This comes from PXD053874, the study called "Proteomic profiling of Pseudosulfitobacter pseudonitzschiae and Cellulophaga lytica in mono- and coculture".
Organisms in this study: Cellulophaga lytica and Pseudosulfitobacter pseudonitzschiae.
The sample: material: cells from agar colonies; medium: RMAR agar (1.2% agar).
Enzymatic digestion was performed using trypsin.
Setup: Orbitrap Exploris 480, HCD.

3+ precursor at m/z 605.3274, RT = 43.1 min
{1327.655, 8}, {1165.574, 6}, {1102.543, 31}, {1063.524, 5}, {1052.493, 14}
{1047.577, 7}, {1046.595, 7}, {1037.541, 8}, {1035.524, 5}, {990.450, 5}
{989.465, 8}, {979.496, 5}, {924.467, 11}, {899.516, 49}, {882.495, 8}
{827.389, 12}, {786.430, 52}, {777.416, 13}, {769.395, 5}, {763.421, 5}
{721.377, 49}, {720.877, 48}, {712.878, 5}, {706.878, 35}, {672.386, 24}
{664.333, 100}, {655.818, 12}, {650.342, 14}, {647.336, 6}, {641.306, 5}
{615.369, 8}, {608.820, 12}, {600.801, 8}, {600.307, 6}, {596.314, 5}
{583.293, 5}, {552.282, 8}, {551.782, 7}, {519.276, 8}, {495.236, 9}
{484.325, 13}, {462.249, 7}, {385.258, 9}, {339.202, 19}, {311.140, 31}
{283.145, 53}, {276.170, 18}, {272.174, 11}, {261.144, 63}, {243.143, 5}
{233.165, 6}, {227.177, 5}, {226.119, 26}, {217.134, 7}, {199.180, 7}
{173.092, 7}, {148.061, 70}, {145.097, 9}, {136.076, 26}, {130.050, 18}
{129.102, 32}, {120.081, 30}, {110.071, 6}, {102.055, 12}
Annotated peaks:
mz,ion
148.061,y1 +E
261.144,y2 +L
615.369,y5 +QII
276.170,b2 +FK
462.249,b3 +W
989.465,b7
495.236,b7²⁺
1102.543,b8 +L
551.782,b8²⁺
600.307,b9²⁺ +P
1327.655,b10 +Q
664.333,b10²⁺
720.877,b11²⁺ +I
777.416,b12²⁺ +I
130.050,y1-H2O
655.818,b10-NH3²⁺
199.180,internal-II-CO
226.119,internal-PQ
227.177,internal-II
339.202,internal-LPQ
102.055,immonium E
110.071,immonium H
120.081,immonium F
552.282,b8²⁺+i
721.377,b11²⁺+i
Interpretation: FKWFNEHLPQIILE - very strong, 99%
Molecular formula: C89H128N20O21 | Precursor error: +2.2 ppm | Intensity explained: 52% | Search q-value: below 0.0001 | From protein: Alpha/beta hydrolase (Celly_0169, F0RGH9) | Organism: Cellulophaga lytica | Observed mass: 1812.960 Da | Stretches of unproven order: F1-K2, F4-H7